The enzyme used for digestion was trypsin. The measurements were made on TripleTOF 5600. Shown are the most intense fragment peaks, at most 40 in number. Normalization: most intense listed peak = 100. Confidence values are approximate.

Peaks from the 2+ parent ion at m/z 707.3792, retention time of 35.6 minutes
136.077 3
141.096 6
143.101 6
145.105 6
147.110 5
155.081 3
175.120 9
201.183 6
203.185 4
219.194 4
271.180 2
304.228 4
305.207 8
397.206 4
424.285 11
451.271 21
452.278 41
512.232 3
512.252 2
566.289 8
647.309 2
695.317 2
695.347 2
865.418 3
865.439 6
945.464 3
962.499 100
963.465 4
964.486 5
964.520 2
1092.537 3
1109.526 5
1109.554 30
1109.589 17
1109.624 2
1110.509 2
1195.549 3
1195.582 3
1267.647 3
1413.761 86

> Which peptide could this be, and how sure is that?
[+304.2054]-FPGIEDYIR (99%)

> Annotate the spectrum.
ion	m/z
y1	175.120
y3	451.271
y4	566.289
y5	695.347
y7	865.439
y8	962.499
b1	452.278
y2-NH3	271.180
y8-NH3	945.464
a1	424.285
int. PG	155.081
Y immonium	136.077

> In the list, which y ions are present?
y1, y3, y4, y5, y7 and y8.